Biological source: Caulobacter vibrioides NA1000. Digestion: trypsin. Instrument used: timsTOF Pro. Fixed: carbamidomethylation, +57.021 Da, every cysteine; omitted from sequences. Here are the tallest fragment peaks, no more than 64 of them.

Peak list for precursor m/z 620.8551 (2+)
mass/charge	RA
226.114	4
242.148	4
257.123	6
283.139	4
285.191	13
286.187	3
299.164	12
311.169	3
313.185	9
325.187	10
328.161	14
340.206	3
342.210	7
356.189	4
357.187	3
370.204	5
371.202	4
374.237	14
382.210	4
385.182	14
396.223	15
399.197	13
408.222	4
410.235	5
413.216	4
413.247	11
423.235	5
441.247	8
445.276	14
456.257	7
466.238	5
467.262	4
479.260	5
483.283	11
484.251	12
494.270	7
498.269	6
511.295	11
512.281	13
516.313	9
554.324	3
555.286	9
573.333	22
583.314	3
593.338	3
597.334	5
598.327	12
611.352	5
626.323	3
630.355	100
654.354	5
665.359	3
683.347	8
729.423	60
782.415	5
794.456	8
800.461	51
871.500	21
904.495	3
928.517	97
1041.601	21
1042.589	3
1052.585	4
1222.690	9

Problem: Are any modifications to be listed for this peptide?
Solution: None.

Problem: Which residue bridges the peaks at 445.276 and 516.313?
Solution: The spacing comes out at 71.037. That corresponds to alanine (A), residue mass 71.037.

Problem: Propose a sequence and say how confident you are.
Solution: GAAIGAAVGGAAGAVK - 0.99

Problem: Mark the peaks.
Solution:
y4 374.24
y5 +A 445.28
y6 +A 516.31
y7 +G 573.33
y8 +G 630.36
y9 +V 729.42
y10 +A 800.46
y11 +A 871.50
y12 +G 928.52
y13 +I 1041.60
b4 313.19
b5 +G 370.20
b6 +A 441.25
b7 +A 512.28
b8 +V 611.35
b6-H2O 423.24
b7-H2O 494.27
b8-H2O 593.34
a4 285.19
a5 342.21
a6 413.25
AIG internal 242.15
GGAA internal 257.12